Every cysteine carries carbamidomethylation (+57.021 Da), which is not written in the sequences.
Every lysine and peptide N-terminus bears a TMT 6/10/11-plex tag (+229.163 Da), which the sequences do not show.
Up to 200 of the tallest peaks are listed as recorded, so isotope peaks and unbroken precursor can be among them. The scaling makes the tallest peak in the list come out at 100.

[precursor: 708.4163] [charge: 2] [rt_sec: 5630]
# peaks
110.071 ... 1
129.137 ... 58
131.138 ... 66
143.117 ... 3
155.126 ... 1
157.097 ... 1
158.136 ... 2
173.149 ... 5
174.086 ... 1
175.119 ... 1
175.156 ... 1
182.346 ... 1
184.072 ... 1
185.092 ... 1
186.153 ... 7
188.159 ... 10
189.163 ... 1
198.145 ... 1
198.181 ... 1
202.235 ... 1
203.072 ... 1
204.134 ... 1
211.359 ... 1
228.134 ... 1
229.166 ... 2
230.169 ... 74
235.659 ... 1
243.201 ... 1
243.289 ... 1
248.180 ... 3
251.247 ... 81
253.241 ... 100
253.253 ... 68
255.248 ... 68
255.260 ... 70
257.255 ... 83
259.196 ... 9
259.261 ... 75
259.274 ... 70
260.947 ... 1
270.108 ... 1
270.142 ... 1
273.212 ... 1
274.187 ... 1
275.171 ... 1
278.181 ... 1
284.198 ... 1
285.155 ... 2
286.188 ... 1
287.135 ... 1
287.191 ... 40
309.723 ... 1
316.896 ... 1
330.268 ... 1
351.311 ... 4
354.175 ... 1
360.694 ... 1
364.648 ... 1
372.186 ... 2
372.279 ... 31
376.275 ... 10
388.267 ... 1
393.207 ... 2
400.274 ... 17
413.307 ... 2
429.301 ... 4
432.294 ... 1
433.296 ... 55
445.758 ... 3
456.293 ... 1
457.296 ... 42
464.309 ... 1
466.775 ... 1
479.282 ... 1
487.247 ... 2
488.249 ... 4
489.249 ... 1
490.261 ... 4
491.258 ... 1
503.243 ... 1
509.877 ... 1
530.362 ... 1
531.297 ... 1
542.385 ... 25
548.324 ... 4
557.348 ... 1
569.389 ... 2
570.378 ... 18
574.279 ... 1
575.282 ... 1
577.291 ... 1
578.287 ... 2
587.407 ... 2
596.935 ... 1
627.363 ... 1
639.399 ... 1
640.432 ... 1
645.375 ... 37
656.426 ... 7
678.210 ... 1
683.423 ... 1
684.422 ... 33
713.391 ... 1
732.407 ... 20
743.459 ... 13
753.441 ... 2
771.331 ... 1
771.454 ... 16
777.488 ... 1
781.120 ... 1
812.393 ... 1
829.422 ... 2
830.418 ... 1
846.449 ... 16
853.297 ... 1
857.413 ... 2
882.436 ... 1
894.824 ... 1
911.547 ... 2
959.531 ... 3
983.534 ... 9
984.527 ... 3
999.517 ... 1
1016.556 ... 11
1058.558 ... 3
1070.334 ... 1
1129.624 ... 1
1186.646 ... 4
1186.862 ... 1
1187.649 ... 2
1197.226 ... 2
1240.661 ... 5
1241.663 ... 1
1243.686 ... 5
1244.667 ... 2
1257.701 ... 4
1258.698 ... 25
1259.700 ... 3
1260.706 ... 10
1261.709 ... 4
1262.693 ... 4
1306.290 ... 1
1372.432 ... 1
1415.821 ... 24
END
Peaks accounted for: 376.275: y1, 433.296: y2, 548.324: y3, 645.375: y4, 732.407: y5, 846.449: y6, 959.531: y7, 1016.556: y8, 287.191: b1, 400.274: b2, 457.296: b3, 570.378: b4, 684.422: b5, 771.454: b6, 983.534: b8, 531.297: y3-NH3, 627.363: y4-H2O, 829.422: y6-NH3, 753.441: b6-H2O, 259.196: a1, 372.279: a2, 429.301: a3, 542.385: a4, 656.426: a5, 743.459: a6, 1415.821: precursor, 270.108: int(PDG), 284.198: int(IGI), 285.155: int(GIN), 372.186: int(GINS), 230.169: cleaved tag, 129.137: reporter ion, 131.138: reporter ion
Top candidate: GIGINSPDGK
Match confidence: very high
Close rivals: none
Molecular formula: C56[13C]8H108N14[15N]2O19 | Explained intensity: 44% | Bond coverage: 9 of 9 | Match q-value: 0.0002 | Protein: CSMD (MGAL_10B076815, A0A8B6GEX6) | Order not shown by the fragments: none

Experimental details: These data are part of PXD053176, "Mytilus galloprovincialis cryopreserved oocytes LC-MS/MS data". This sample is of Mytilus galloprovincialis origin. Recorded for this sample: material: oocytes; multiplexed conditions: seawater control, DMSO 1.5 M, ethylene glycol 1.5 M, each cryoprotectant with flash freezing or monitored slow freezing; fraction: 5. The enzyme used for digestion was trypsin. Analysis was carried out on LTQ Orbitrap Elite.